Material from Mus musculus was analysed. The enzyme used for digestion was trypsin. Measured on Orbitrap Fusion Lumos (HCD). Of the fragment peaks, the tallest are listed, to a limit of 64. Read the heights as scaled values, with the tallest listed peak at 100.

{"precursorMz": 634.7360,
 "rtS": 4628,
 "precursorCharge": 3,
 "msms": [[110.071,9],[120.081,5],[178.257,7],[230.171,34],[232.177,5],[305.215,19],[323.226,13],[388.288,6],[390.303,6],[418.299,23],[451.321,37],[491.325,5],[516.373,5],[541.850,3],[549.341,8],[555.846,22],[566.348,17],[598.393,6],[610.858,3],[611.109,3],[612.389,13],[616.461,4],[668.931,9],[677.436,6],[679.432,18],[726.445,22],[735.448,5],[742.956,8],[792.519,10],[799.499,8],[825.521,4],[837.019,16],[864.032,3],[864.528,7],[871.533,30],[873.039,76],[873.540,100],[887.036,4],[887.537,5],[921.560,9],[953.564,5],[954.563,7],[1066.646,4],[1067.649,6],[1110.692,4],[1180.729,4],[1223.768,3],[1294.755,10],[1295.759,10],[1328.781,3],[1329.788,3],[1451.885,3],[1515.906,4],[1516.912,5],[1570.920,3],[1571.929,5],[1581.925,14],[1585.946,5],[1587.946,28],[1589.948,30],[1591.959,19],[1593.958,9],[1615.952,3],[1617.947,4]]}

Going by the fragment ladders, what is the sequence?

The precursor at m/z 634.7360 with charge 3+ has a neutral mass of 1901.186 Da.

y series, read from the C-terminus, beginning at water plus a proton (19.018):
y1 451.321: +432.303 = K(+304.21)
y2 566.348: +115.027 = D
y3 679.432: +113.084 = L/I
y4 792.519: +113.087 = L/I
y5 921.560: +129.041 = E
Beyond the last y ion, up to the whole peptide (MH+): 980.63 = an unassigned stretch

b fragments, read from the N-terminus, starting with one proton (1.007):
b1 418.299: +417.292 = L/I with the terminal +304.21
b2 549.341: +131.042 = M
b4 1110.692: +561.351 = perhaps E + K(+304.21) (order unknown)
b5 1223.768: +113.076 = L/I
b7 1451.885: +228.117 = perhaps D + L/I, or E + V (order unknown)
MH+ minus water minus the last b ion: 432.30 = K(+304.21)

Between the cleavages of b 549.341 and y 921.560, by the precursor mass: 432.30 = K(+304.21)

Match: [+304.2071]-LMK[+304.2071]EILDK[+304.2071], calculated mass 1901.184 Da. The steps do not tell L from I, so the letters chosen there are not shown by the ladders.

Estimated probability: 0.99
Assigned peaks: 451.321 [y1], 418.299 [b1], 555.846 [b4(2+)], 726.445 [b7(2+)], 305.215 [cleaved tag], 679.432 [y3], 566.348 [y2], 612.389 [b5(2+)], 792.519 [y4], 668.931 [b6(2+)], 921.560 [y5], 742.956 [y7(2+)], 549.341 [b2], 390.303 [a1], 677.436 [y6(2+)], 491.325 [b3(2+)], 1110.692 [b4], 1223.768 [b5], 1451.885 [b7]